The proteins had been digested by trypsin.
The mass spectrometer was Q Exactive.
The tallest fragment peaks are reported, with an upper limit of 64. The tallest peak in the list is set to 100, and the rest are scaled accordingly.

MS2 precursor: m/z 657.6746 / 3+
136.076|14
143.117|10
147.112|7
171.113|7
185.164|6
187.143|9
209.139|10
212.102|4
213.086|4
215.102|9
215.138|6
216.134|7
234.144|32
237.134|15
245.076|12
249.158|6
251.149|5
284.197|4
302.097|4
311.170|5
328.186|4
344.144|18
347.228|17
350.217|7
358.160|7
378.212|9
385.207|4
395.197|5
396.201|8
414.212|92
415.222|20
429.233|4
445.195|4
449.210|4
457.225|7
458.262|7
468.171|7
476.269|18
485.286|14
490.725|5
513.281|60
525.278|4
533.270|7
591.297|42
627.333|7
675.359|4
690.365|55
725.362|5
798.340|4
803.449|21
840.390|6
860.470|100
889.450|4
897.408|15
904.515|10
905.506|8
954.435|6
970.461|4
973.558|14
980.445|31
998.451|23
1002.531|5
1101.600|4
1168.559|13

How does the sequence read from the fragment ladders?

The precursor at m/z 657.6746 with charge 3+ has a neutral mass of 1970.002 Da.

y ladder from the C-terminus, baseline water + proton = 19.018:
y1 147.112: +128.094 = K
y2 234.144: +87.032 = S
y3 347.228: +113.084 = L/I
y4 476.269: +129.041 = E
y5 591.297: +115.028 = D
y6 690.365: +99.068 = V
y7 803.449: +113.084 = L/I
y8 860.470: +57.021 = G
y9 973.558: +113.088 = L/I
Remaining mass between the last y ion and MH+: 997.45 = a gap, not read here

Reading the b ions from the N-terminus, with a proton (1.007) as the start:
b(n) 414.212: +413.205 = a gap, not read here
b(n) 513.281: +99.069 = V
b(n) 725.362: +212.081 = a gap consistent with D + P
b(n) 840.390: +115.028 = D
b(n) 897.408: +57.018 = G
b(n) 998.451: +101.043 = T
b(n) 1168.559: +170.108 = a gap consistent with A + V, or G + L/I

Result: <gap 413.205>V<gap 212.081>DGTLGLVDELSK, incomplete where a mass is shown. Mass does not tell L from I, so L stands for either.

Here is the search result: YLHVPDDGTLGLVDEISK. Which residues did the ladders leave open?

YLH weighs 413.206, for the gap of 413.205.
PD weighs 212.080, for the gap of 212.081.
Total: 1970.000 Da calculated, 1970.002 Da from the precursor.

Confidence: 99%
Peak annotations: 860.470 [y8] | 414.212 [b3] | 513.281 [b4] | 690.365 [y6] | 591.297 [y5] | 234.144 [y2] | 980.445 [b9-H2O] | 998.451 [b9] | 803.449 [y7] | 476.269 [y4] | 344.144 [internal VDE] | 347.228 [y3] | 237.134 [internal HV] | 897.408 [b8] | 485.286 [a4] | 136.076 [imm Y] | 973.558 [y9] | 1168.559 [b11] | 245.076 [internal DE] | 209.139 [internal HV-CO] | 143.117 [internal LG-CO] | 215.102 [internal VD] | 187.143 [internal TL-CO] | 396.201 [b3-H2O] | 458.262 [y4-H2O] | 147.112 [y1] | 216.134 [y2-H2O] | 350.217 [internal LHV] | 358.160 [internal DEI] | 457.225 [internal LVDE] | 171.113 [internal LG] | 249.158 [a2] | 840.390 [b7] | 215.138 [internal TL] | 251.149 [internal LH] | 490.725 [b9-H2O²⁺] | 725.362 [b6] | 445.195 [internal DEIS] | 970.461 [a9] | 213.086 [internal PD] | 385.207 [internal GLVD] | 449.210 [b8²⁺] | 284.197 [internal LGL] | 328.186 [internal LVD]